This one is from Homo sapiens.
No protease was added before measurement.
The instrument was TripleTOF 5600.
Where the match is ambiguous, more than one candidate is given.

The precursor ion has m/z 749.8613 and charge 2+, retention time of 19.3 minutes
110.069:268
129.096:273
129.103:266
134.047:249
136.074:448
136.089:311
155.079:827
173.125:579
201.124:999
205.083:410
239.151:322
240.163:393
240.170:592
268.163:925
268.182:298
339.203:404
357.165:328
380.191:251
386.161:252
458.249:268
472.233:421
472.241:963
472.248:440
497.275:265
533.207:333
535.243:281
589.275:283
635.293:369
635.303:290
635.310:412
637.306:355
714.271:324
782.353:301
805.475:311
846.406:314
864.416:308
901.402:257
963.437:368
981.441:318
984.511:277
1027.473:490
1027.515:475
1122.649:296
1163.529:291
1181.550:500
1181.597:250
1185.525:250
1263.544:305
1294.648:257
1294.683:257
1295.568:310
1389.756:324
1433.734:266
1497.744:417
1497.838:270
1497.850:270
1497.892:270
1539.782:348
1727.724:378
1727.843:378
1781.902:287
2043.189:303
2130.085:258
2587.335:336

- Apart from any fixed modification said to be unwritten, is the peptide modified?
  Yes, it bears oxidation on M9.

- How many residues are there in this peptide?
  Its length is 15 residues.

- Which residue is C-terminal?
  Aspartate, written D.

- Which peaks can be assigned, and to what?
  y1 134.047 | y2 205.083 | y5 472.241 | y6 635.303 | y7 782.353 | y12 1185.525 | b2 201.124 | b5 458.249 | b9 864.416 | b10 1027.473 | b12 1181.550 | b13 1294.648 | b6-H2O 497.275 | b9-H2O 846.406 | b12-H2O 1163.529 | a2 173.125 | int(PGI) 268.163 | int(PGIA) 339.203 | Imm-Y 136.074

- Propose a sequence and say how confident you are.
  TVLSGGTTM[Oxidation]YPGIAD - firm, 99%

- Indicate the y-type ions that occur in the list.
  y1, y2, y5, y6, y7 and y12.

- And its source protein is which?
  Actin, cytoplasmic 2 (ACTG1, P63261), residues 297 to 311 (shared; other genes: 1).

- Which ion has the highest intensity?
  Peak at m/z 201.124, assigned b2: the first 2 residues (TV), charge 1+.

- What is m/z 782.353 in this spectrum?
  The ion y7 gives the peak at m/z 782.353; it corresponds to the last 7 residues (MYPGIAD), charge 1+.